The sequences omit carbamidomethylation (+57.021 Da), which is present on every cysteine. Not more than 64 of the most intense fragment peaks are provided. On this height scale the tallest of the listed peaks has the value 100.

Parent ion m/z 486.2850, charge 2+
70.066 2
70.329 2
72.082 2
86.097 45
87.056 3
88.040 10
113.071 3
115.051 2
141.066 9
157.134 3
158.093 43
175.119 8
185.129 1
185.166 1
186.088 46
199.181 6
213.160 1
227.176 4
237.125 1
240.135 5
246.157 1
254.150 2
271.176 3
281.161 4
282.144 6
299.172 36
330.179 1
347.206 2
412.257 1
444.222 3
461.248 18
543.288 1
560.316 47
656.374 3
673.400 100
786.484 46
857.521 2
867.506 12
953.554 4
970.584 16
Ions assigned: 175.119: y1; 246.157: y2; 347.206: y3; 461.248: y4; 560.316: y5; 673.400: y6; 786.484: y7; 857.521: y8; 186.088: b2; 299.172: b3; 412.257: b4; 330.179: y3-NH3; 444.222: y4-NH3; 543.288: y5-NH3; 656.374: y6-NH3; 281.161: b3-H2O; 282.144: b3-NH3; 87.056: a1; 158.093: a2; 271.176: a3; 157.134: internal-AI-CO; 185.129: internal-AI; 185.166: internal-LV-CO; 199.181: internal-IL-CO; 213.160: internal-LV; 227.176: internal-IL; 72.082: imm V; 86.097: imm L/I
First choice: NAILVNTAR
Assignment confidence: 99%
Modified residues: none | Molecular formula: C41H74N14O13 | Calculated monoisotopic mass: 970.5560 Da | Cleavages seen: 8 of 8 | Order not fixed by the main ion series: none

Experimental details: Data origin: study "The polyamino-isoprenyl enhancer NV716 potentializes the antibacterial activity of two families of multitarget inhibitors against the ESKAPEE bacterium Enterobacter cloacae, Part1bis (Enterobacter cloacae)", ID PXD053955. Species sampled: Enterobacter cloacae. The sample: strain: ATCC 23355; material: cell lysate; extract: streptavidin enrichment of click-labelled proteins. Enzyme used for proteolysis: trypsin. Measured on Q Exactive Plus. Where isotope peaks gave a fragment's charge, it was converted to its singly charged m/z.